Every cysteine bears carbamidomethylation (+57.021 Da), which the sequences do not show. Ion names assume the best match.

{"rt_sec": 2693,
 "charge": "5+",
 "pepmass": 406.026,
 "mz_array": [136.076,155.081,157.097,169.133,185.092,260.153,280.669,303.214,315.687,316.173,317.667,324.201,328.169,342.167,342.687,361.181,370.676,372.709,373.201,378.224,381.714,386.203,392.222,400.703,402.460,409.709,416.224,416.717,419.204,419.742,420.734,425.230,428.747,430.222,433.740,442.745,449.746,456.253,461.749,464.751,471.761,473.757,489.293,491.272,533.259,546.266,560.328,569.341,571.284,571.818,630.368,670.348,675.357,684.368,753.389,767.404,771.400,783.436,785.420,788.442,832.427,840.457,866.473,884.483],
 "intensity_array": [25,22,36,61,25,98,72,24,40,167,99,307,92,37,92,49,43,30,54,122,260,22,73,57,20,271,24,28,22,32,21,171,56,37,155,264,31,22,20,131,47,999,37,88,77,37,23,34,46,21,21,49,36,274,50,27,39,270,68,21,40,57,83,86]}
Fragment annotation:
473.757 y8^2+
324.201 y5^2+
684.368 b6
783.436 b7
442.745 b8^2+
381.714 y6^2+
425.230 y7^2+
316.173 y8^3+
433.740 b8-H2O^2+
464.751 y8-H2O^2+
342.687 b6^2+
491.272 b9^2+
884.483 b8
866.473 b8-H2O
392.222 b7^2+
373.201 y6-NH3^2+
832.427 y7-NH3
315.687 y5-NH3^2+
157.097 internal PS-CO
569.341 b5
372.709 y6-H2O^2+
416.717 y7-NH3^2+
185.092 internal PS
416.224 y7-H2O^2+
303.214 y2
456.253 internal GRIE
571.818 y10^2+
630.368 y5-NH3
Matches:
#1 IGRIEDVTPVPSDSTRRK (confidence 0.99)
Elemental formula: C85H148N28O29; Share of listed intensity explained: 67%; Bonds covered: 10 of 17; Organism: Trichoplusia ni; Residues whose order the peaks leave open: I1-E5, S14-R16, R17-K18

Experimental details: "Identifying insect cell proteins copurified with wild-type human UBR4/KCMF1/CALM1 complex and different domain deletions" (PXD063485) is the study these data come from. Taxon: Trichoplusia ni. Experimental condition: strain: High Five cells; material: purified recombinant human UBR4/KCMF1/CALM1 complex with copurified insect proteins; extract: HisTrap affinity and size-exclusion purification. Protease: trypsin. Fragment spectra were generated by HCD and measured on Orbitrap Exploris 480.